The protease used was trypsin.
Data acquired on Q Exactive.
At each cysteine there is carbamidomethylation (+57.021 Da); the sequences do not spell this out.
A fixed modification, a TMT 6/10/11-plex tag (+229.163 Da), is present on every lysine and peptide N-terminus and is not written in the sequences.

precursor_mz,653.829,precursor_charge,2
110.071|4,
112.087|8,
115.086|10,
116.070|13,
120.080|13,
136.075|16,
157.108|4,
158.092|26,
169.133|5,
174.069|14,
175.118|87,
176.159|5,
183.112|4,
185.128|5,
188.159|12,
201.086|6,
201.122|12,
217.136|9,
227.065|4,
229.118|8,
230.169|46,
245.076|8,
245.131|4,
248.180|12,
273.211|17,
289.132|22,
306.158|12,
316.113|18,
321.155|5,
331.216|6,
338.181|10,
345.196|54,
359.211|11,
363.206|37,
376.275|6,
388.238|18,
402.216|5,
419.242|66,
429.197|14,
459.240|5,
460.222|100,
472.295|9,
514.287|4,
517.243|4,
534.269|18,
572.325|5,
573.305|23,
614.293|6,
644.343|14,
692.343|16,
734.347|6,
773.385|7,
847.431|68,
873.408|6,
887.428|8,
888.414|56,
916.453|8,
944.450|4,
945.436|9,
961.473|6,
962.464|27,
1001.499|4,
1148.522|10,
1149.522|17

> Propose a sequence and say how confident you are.
#1 DN(+0.98)LAEDIMR - very strong, 99%

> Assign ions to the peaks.
460.222 [b_2]; 175.118 [y_1]; 847.431 [y_7]; 419.242 [y_3]; 888.414 [b_6]; 345.196 [b_1]; 230.169 [cleaved tag]; 962.464 [y_8]; 158.092 [y_1-NH3]; 573.305 [b_3]; 289.132 [y_2-NH3]; 316.113 [internal AED]; 534.269 [y_4]; 429.197 [internal N(+0.98)LAE]; 644.343 [b_4]; 201.122 [internal N(+0.98)L-CO]; 306.158 [y_2]; 945.436 [y_8-NH3]; 217.136 [internal IM-CO]; 229.118 [internal N(+0.98)L]; 112.087 [R-NH3 immonium]; 245.076 [internal ED]; 773.385 [b_5]; 201.086 [internal AE]; 734.347 [y_6]; 185.128 [internal LA]; 402.216 [y_3-NH3]; 944.450 [y_8-H2O]; 245.131 [internal IM]; 517.243 [y_4-NH3]; 1001.499 [b_7]; 227.065 [internal ED-H2O]; 157.108 [y_1-H2O]

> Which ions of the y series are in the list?
y1, y2, y3, y4, y6, y7 and y8.

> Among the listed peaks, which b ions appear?
b1, b2, b3, b4, b5, b6 and b7.